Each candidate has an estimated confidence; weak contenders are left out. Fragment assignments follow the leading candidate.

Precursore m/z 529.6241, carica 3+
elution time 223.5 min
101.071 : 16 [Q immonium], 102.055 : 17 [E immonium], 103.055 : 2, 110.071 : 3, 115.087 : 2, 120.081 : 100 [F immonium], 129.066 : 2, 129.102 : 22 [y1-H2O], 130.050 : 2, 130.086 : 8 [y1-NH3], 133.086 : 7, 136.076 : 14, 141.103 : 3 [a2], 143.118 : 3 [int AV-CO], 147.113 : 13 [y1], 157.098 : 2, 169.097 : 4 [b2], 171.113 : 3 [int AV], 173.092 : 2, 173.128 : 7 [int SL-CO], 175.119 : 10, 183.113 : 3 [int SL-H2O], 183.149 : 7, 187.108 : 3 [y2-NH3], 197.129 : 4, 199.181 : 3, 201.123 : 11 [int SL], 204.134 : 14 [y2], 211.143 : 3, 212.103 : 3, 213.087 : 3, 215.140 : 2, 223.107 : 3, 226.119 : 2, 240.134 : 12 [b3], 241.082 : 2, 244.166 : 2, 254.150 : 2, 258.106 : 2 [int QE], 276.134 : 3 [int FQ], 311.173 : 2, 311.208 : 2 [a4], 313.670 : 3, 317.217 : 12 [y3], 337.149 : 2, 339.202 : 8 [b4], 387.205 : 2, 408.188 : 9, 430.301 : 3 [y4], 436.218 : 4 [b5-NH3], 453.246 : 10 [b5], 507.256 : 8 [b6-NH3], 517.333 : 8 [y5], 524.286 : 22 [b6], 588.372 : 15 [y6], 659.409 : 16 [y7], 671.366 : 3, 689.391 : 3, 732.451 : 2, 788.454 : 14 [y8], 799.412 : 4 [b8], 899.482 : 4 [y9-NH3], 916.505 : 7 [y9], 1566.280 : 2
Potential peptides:
  PAAVNAFQEAASLLGK	almost certain, 99%
Chemical formula: C71H115N19O22; Bond coverage: 14 of 15; Protein match: Nuclear autoantigenic sperm protein (NASP, P49321); Organism: Homo sapiens; Measured neutral mass: 1585.850 Da

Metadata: Sampled organism(s): Homo sapiens. Conditions of this sample: material: cell line; strain: IOSE7675. The method of fragmentation was HCD.